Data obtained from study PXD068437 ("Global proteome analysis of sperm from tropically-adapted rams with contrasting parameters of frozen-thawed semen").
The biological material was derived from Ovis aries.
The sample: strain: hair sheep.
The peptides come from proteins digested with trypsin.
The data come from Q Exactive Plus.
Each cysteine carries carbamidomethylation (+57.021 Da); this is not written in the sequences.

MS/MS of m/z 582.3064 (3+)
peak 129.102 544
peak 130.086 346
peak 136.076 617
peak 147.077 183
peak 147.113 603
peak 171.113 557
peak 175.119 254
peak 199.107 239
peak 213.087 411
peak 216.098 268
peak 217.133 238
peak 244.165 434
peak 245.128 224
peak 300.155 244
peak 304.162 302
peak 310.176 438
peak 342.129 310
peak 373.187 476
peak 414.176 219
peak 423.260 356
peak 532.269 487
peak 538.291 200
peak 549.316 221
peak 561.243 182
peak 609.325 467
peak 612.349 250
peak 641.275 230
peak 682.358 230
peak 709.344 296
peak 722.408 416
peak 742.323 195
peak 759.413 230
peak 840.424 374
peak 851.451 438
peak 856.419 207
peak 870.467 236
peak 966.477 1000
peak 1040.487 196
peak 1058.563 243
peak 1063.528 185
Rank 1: SQPFQVAEVFTGHLGK (highly likely, 90%)
Chemical formula: C80H121N21O23 | Monoisotopic mass: 1743.8944 Da | Precursor mass error: +1.7 ppm | Share of listed intensity explained: 18% | Bonds covered: 5 of 15 | Observed mass: 1743.897 Da
Ions assigned: y1 (147.11), y6 (612.35), y7 (759.41), y10 (1058.56), b2 (216.10), y1-18 (129.10), y1-17 (130.09)